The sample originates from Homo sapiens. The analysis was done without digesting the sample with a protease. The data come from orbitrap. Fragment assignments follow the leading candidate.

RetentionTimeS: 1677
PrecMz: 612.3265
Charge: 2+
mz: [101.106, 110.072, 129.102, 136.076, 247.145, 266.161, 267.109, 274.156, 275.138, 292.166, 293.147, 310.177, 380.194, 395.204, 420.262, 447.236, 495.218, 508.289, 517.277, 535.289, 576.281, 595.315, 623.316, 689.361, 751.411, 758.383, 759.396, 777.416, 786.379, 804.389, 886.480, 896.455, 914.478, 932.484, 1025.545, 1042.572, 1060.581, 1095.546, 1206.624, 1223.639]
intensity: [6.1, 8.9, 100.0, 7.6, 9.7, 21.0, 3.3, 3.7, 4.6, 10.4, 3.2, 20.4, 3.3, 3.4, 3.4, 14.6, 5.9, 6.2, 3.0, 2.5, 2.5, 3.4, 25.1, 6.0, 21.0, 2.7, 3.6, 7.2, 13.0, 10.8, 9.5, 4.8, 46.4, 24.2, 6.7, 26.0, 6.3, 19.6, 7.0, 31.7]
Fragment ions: y2 +KY 310.177; y3 +H 447.236; y4 +E 576.281; y5 +L 689.361; y6 +D 804.389; y7 +K 932.484; y8 +Y 1095.546; b2 +KY 292.166; b3 +K 420.262; b4 +D 535.289; b6 +LE 777.416; b7 +H 914.478; b8 +K 1042.572; y2-17 293.147; y6-18 786.379; b2-18 274.156; b2-17 275.138; b4-18 517.277; b7-18 896.455; b8-17 1025.545; a1 101.106; a7 886.480; parent 1223.639; internal-HK 266.161; internal-EH 267.109; internal-LEH 380.194; internal-EHK 395.204; internal-DLEH 495.218; internal-LEHK 508.289; Imm-H 110.072; Imm-Y 136.076
Match: KYKDLEHKY (secure)
Elemental formula: C57H86N14O16 | Monoisotopic mass: 1222.6346 Da | Error: +3.1 ppm | Share of listed intensity explained: 66% | Backbone bonds with an ion: 8 of 8 | Organism: Homo sapiens | Precursor neutral mass: 1222.638 Da | Stretches of unproven order: none